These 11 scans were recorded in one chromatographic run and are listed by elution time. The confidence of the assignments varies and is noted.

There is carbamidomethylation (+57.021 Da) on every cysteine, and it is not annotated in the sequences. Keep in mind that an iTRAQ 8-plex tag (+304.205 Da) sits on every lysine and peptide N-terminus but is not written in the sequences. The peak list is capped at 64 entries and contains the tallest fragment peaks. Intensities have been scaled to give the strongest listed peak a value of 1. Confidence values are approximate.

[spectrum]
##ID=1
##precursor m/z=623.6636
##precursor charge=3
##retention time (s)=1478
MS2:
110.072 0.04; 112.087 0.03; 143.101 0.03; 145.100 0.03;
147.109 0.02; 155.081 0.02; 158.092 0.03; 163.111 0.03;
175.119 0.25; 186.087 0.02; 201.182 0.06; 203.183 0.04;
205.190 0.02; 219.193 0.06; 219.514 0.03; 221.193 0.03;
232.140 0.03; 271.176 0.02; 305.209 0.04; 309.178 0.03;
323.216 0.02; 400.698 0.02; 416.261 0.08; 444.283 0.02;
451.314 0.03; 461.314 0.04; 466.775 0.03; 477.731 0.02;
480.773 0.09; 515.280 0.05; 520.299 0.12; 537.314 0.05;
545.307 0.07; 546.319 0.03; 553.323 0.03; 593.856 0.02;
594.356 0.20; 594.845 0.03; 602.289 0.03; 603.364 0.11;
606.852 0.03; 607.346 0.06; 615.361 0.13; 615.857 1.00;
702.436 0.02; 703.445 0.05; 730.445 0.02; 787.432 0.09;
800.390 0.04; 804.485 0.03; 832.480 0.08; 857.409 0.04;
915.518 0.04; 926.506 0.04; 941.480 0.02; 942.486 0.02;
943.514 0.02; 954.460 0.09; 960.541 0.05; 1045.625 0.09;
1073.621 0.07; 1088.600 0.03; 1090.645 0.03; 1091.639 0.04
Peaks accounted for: 112.087 Imm-R-17, 158.092 y1-17, 175.119 y1, 400.698 y8(2+), 477.731 y10(2+), 520.299 b3, 602.289 y6, 730.445 b5, 800.390 y8, 857.409 y9, 915.518 b7, 954.460 y10
Potential peptides:
* SAGPIGQPGPTGPSGER: very likely
Chemical formula: C72[13C]7H129N24[15N]O27
Bonds covered: 7 of 16

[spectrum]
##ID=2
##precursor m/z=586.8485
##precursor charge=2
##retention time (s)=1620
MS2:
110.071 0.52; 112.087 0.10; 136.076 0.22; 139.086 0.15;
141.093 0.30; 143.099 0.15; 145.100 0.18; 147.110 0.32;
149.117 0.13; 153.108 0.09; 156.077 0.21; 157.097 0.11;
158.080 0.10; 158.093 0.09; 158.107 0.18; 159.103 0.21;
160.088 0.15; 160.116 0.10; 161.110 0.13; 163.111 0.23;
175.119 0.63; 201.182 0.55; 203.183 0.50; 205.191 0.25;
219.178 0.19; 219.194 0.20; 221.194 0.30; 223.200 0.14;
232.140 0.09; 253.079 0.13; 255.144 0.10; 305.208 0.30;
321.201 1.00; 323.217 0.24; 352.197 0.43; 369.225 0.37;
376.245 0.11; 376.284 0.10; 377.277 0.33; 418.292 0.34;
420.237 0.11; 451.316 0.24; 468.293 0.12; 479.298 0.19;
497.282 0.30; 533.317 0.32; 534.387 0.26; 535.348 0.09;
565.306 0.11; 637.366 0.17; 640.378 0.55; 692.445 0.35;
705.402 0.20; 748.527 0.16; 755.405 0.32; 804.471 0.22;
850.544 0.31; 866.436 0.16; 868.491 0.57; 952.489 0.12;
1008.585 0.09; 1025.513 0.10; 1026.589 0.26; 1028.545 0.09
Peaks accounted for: 112.087 Imm-R-17, 158.093 y1-17, 175.119 y1, 255.144 y2-17, 352.197 y3-17, 369.225 y3, 418.292 b1, 468.293 y4, 533.317 b2, 640.378 y6, 705.402 b4, 755.405 y7, 804.471 b5
Potential peptides:
* IDTAVPPR: very likely
Chemical formula: C45[13C]7H89N14[15N]O15
Bonds covered: 5 of 7
Protein match: Putative arylsulfatase B (C7M84_019351, A0A3R7LZ14)
Protein positions: 512-519

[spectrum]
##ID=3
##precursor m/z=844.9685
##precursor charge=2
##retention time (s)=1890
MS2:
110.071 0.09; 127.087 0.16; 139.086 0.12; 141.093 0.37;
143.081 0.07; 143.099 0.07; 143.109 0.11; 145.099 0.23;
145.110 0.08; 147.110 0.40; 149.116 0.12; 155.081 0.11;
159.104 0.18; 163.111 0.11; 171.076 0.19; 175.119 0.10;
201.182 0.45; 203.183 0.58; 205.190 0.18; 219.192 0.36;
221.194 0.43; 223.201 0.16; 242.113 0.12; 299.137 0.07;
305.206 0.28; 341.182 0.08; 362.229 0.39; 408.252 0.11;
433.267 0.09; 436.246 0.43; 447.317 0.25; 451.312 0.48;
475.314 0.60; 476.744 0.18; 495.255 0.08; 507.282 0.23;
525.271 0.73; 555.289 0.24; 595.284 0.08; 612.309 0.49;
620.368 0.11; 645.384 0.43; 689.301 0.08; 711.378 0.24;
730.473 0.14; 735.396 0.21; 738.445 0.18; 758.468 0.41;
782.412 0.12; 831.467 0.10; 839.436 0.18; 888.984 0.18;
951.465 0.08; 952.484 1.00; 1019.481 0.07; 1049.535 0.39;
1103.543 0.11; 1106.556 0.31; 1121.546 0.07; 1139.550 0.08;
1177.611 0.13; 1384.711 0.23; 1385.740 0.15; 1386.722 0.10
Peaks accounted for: 305.206 whole tag, 408.252 a1, 436.246 b1, 451.312 y1, 507.282 b2, 620.368 b3, 735.396 b4, 738.445 y4, 951.465 b6, 1121.546 b8-18, 1139.550 b8
Potential peptides:
* MALDSESTVK: very likely
Chemical formula: C58[13C]14H125N17[15N]2O24S
Bonds covered: 7 of 9
Protein match: Uncharacterized protein (C7M84_002113, A0A423TRS7)
Protein positions: 339-348

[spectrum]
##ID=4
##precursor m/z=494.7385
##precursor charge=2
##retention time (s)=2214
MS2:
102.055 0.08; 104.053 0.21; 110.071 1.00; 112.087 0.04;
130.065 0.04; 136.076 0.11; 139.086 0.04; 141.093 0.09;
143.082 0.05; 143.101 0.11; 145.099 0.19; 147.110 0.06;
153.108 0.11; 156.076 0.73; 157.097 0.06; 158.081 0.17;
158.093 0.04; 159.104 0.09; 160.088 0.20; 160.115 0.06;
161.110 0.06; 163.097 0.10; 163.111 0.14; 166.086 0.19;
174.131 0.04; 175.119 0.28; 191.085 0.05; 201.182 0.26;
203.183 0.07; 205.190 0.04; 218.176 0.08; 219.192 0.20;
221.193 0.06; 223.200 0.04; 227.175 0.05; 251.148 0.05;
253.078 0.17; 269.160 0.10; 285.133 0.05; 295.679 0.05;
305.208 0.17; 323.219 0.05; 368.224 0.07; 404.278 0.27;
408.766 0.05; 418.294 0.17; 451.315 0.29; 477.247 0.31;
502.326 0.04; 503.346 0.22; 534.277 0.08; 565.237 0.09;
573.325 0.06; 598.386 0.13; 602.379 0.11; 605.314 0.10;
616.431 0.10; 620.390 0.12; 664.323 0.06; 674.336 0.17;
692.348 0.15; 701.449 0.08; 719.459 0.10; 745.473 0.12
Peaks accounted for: 104.053 Imm-M, 166.086 y1, 534.277 b3, 605.314 b4, 674.336 b5-18, 692.348 b5
Potential peptides:
* GDGASMF: toss-up

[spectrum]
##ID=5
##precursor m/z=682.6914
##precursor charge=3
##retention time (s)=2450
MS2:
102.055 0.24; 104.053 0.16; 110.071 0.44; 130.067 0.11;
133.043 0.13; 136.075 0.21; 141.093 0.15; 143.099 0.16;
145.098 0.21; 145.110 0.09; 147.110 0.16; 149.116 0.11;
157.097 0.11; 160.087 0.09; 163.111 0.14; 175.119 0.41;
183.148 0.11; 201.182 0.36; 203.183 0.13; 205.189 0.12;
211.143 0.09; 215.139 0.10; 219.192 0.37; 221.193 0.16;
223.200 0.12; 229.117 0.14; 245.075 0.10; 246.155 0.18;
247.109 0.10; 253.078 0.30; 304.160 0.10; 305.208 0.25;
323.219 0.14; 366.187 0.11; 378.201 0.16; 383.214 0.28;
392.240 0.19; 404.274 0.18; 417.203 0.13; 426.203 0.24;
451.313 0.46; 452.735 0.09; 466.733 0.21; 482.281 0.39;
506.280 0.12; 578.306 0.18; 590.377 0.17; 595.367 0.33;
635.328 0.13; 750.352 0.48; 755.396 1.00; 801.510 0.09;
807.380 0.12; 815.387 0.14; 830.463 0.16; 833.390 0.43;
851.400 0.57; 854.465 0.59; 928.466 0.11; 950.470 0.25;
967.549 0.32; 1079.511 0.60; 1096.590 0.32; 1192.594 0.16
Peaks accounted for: 102.055 Imm-E, 110.071 Imm-H, 133.043 Imm-C(cam), 175.119 y1, 229.117 internal VE, 246.155 y2, 366.187 y3-17, 378.201 y6(2+), 383.214 y3, 392.240 b1, 482.281 y4, 578.306 b3, 595.367 y5, 635.328 b4, 750.352 b5, 755.396 y6, 833.390 b6-18, 851.400 b6, 854.465 y7, 950.470 b7, 967.549 y8, 1079.511 b8, 1096.590 y9, 1192.594 b9
Potential peptides:
* SGEGDTVELVCIVHAR: near certain
Chemical formula: C79[13C]7H144N25[15N]O29S
Bonds covered: 14 of 15
Protein match: Putative neural cell adhesion molecule 1 (C7M84_004179, A0A3R7QFI5)
Protein positions: 257-272

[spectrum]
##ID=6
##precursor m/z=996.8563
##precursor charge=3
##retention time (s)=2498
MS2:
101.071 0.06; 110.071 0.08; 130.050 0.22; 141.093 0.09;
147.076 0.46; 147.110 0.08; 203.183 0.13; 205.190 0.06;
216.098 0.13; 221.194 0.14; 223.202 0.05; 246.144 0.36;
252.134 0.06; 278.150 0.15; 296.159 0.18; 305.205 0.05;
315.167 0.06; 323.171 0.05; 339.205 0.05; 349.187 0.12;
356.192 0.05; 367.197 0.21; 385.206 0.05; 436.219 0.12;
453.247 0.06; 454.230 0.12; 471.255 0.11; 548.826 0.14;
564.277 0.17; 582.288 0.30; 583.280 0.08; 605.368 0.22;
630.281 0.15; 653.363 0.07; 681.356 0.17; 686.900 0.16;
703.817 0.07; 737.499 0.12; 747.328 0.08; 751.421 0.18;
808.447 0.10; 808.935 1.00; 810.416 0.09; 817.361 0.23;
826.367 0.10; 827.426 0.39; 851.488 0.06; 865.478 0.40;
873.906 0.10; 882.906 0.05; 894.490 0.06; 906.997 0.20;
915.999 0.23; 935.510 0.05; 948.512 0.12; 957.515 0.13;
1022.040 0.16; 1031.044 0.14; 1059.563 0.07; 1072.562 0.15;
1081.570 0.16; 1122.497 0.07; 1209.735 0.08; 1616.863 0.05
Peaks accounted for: 101.071 Imm-Q, 130.050 y1-17, 147.076 y1, 216.098 internal NT, 246.144 y2, 278.150 internal TPP-18, 296.159 internal TPP, 315.167 internal SQV, 356.192 y3-18, 367.197 internal PPTA, 454.230 internal PPTAS, 548.826 b5(2+), 582.288 internal PPTASQ, 605.368 b6(2+), 686.900 b7(2+), 751.421 b8(2+), 808.935 b9(2+), 827.426 y8, 865.478 b10(2+), 906.997 b11-18(2+), 915.999 b11(2+), 957.515 b12-18(2+), 1022.040 b13-18(2+), 1031.044 b13(2+), 1072.562 b14-18(2+), 1081.570 b14(2+), 1209.735 b6, 1616.863 b9
Potential peptides:
* KGSNTIYEDITTETPPTASQVQ: near certain
Chemical formula: C115[13C]14H210N32[15N]2O46
Bonds covered: 11 of 21
Protein match: Uncharacterized protein (C7M84_002121, A0A423TRU5)
Protein positions: 558-579

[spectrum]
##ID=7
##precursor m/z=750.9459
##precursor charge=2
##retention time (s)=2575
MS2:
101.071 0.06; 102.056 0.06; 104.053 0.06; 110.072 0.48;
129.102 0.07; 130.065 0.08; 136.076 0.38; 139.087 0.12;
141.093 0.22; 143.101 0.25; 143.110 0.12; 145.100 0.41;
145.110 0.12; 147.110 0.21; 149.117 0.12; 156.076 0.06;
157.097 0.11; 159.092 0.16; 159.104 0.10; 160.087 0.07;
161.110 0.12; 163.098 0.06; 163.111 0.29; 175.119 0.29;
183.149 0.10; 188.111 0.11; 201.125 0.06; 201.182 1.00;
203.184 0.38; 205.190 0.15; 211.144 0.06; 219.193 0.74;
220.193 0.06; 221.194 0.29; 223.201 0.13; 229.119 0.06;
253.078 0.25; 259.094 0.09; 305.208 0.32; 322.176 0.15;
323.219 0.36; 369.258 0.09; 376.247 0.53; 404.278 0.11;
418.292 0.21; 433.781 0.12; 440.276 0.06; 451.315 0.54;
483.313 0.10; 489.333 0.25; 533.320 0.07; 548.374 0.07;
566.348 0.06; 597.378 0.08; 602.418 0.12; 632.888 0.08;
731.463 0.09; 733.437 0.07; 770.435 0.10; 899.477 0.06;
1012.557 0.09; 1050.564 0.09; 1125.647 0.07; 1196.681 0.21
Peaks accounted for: 102.056 Imm-E, 376.247 b1, 451.315 y1, 489.333 b2, 566.348 y2, 602.418 b3, 731.463 b4, 770.435 y4, 899.477 y5, 1012.557 y6, 1050.564 b7, 1125.647 y7
Potential peptides:
* AILEGFDK: near certain
Chemical formula: C55[13C]14H113N15[15N]2O19
Bonds covered: 6 of 7
Protein match: Laminin subunit gamma-1 (C7M84_012048, A0A3R7NXU5)
Protein positions: 1040-1047

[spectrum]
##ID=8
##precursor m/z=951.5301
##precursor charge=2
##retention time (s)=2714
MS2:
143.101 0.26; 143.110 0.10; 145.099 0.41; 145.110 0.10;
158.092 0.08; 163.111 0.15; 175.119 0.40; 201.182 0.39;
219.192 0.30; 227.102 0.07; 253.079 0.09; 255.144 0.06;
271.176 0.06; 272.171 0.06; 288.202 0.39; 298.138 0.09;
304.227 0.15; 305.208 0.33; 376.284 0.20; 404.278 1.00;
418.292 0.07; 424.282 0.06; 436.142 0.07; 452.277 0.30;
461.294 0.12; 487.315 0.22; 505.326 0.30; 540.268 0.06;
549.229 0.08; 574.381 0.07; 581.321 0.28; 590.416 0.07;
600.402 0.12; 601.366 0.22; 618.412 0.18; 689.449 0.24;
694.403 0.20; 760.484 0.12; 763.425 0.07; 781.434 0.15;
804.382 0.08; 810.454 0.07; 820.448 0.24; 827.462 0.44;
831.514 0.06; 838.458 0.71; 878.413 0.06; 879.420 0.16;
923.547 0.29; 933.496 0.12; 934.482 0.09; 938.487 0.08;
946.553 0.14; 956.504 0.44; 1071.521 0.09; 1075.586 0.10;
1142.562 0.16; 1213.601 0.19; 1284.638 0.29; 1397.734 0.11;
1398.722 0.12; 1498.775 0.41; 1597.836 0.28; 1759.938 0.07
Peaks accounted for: no ion series assigned
Potential peptides: none found

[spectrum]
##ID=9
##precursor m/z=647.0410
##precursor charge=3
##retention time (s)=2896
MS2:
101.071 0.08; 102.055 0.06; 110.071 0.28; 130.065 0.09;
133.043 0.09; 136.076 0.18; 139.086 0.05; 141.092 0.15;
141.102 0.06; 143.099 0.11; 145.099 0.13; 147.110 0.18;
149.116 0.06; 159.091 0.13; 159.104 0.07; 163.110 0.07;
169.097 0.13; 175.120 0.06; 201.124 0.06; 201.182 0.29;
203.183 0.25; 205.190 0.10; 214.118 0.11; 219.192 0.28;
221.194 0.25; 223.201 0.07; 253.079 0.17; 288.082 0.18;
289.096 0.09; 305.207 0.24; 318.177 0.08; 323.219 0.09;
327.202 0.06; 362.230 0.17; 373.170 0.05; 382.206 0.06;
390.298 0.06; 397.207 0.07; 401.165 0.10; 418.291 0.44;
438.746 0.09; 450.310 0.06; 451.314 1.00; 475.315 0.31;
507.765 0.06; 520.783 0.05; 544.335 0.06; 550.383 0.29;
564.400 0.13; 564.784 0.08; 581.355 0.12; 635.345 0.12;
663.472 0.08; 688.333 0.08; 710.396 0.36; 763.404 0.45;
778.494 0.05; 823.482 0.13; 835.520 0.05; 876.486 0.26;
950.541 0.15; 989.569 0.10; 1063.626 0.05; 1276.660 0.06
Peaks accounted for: 101.071 Imm-Q, 133.043 Imm-C(cam), 288.082 internal N(+0.98)GD, 362.230 b1, 401.165 internal LN(+0.98)GD, 451.314 y1, 475.315 b2, 550.383 y2, 635.345 b3, 663.472 y3, 763.404 b4, 778.494 y4, 835.520 y5, 876.486 b5, 950.541 y6, 989.569 b6, 1063.626 y7
Potential peptides:
* GICQLLN(+0.98)GDLVK: near certain
Chemical formula: C71[13C]14H147N21[15N]2O25S
Bonds covered: 11 of 11
Protein match: Lectin D (C7M84_017068, A0A423SL56)
Protein positions: 93-104

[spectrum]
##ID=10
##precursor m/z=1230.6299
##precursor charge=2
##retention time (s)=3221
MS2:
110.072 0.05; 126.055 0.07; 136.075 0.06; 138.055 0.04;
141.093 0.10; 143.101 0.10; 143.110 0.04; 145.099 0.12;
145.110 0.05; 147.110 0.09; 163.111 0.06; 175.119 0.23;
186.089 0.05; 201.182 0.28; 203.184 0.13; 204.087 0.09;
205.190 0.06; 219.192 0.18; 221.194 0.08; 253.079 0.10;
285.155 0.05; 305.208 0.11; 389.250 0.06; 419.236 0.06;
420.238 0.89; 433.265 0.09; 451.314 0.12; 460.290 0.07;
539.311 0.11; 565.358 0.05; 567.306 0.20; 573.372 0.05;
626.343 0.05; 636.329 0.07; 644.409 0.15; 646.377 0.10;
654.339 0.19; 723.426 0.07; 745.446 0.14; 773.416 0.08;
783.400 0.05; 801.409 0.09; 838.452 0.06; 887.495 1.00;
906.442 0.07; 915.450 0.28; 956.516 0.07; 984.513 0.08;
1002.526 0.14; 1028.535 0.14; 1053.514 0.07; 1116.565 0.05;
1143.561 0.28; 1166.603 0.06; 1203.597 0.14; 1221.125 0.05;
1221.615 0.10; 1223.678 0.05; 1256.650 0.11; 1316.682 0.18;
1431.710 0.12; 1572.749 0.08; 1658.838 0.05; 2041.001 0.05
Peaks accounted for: 175.119 y1, 389.250 y3, 420.238 b1, 460.290 y4, 539.311 a2, 567.306 b2, 573.372 y5, 626.343 a3, 636.329 b3-18, 644.409 y6, 654.339 b3, 773.416 a4, 783.400 b4-18, 801.409 b4, 887.495 y9, 915.450 b5, 984.513 y10-18, 1002.526 y10, 1028.535 b6, 1116.565 y11, 1143.561 b7, 1203.597 y12, 1221.125 precursor-18(2+), 1221.615 precursor-17(2+), 1256.650 b8, 1316.682 y13, 1431.710 y14, 1572.749 b11, 1658.838 y16
Potential peptides:
* DFSFNIDISNN(+0.98)GGEALATIR with an M+1 precursor: very likely
Chemical formula: C100[13C]7H167N28[15N]O37
Bonds covered: 16 of 19

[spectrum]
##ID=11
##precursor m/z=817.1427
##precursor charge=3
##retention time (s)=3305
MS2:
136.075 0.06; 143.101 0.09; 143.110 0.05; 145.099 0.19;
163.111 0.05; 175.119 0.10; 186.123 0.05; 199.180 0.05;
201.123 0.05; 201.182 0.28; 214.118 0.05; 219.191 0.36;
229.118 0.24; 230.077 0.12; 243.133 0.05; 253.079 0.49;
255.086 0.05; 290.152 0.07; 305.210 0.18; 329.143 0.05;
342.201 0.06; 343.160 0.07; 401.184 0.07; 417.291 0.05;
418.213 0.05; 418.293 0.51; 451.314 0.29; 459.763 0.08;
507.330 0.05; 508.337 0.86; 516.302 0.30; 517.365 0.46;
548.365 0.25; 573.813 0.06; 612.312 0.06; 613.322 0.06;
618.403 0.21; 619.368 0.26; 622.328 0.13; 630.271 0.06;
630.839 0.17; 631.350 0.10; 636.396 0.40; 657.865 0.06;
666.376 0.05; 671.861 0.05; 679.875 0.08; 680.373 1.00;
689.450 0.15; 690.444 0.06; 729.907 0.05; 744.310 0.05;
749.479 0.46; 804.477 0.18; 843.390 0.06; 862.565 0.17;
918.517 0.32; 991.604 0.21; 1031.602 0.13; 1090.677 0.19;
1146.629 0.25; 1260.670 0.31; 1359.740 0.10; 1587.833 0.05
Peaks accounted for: 186.123 internal NV-28, 201.123 internal VT, 214.118 internal NV, 229.118 internal LD, 230.077 internal N(+0.98)N, 243.133 internal EI, 305.210 whole tag, 329.143 internal DNV, 342.201 internal VEI, 343.160 internal N(+0.98)NL, 418.293 b1, 451.314 y1, 508.337 y2, 517.365 b2, 618.403 b3, 619.368 y3-17, 636.396 y3, 689.450 b4, 749.479 y4, 804.477 b5, 862.565 y5, 918.517 b6, 991.604 y6, 1031.602 b7, 1090.677 y7, 1146.629 b8, 1260.670 b9, 1359.740 b10, 1587.833 b12
Potential peptides:
* IVTAN(+0.98)NLDNVVEIIQGK: near certain
Chemical formula: C94[13C]14H185N27[15N]2O34
Bonds covered: 16 of 16
Protein match: type I protein arginine methyltransferase (C7M84_000925, A0A423TV72)
Protein positions: 100-116

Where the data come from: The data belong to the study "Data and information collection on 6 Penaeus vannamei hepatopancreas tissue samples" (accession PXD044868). Sample organism: Penaeus vannamei. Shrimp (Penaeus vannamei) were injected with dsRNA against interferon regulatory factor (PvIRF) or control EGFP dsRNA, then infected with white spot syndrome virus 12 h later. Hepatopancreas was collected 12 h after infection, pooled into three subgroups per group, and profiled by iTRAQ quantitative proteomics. Experimental condition: material: hepatopancreas; treatment: white spot syndrome virus infection; time: 12 h post infection. Protease used: trypsin. The instrument used was Q Exactive HF.